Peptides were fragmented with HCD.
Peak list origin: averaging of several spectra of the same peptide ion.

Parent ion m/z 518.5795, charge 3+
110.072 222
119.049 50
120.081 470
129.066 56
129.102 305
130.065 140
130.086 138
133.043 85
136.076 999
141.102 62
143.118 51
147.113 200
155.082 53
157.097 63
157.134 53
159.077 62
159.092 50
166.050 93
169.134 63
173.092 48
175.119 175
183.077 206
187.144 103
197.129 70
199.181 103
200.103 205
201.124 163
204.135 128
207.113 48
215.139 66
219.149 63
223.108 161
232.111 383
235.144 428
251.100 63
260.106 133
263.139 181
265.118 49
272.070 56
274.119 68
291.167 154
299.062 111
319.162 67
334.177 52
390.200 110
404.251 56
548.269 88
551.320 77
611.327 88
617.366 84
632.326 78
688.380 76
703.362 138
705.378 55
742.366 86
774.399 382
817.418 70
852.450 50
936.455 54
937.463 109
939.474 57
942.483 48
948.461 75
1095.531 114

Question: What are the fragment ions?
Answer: imm(F) at 120.081, y_1-H2O at 129.102, imm(H) at 110.072, b_2-NH3 at 183.077, b_2 at 200.103, y_1 at 147.113, y_3 at 291.167, y_1-NH3 at 130.086, y_2 at 204.135, y_9 at 1095.531, y_9²⁺ at 548.269, imm(C(cam)) at 133.043, y_5 at 551.320, y_6 at 688.380, y_8 at 948.461, y_7 at 817.418, y_4 at 404.251

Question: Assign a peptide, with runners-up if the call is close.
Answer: AQC(+57.02)VFMEHFISGK
Chance of being right: 99%
Other candidates: none found

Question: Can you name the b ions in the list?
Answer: b2.

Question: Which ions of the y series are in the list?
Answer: y1, y2, y3, y4, y5, y6, y7, y8 and y9.

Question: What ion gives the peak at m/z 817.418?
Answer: The peak at m/z 817.418 is assigned to y_7, which represents the last 7 residues (EHFISGK), charge 1+.